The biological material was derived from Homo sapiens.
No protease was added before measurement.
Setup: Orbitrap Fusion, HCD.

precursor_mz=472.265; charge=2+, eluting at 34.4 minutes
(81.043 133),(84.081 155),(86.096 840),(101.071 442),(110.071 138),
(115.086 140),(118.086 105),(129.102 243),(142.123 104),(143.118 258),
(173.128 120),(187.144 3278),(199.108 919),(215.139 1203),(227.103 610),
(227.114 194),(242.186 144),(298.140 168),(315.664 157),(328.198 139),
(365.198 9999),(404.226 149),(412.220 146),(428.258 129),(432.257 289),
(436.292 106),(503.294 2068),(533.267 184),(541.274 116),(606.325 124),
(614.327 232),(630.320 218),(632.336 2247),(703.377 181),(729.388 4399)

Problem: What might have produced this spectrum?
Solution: TLPEASRAV 0.99

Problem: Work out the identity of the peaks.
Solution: 118.09 (y1), 432.26 (y4), 503.29 (y5), 632.34 (y6), 729.39 (y7), 365.20 (y7(2+)), 215.14 (b2), 328.20 (y3-NH3), 614.33 (y6-H2O), 187.14 (a2), 199.11 (int PE-CO), 227.10 (int PE), 298.14 (int PEA), 541.27 (int PEASR), 86.10 (Imm-L/I)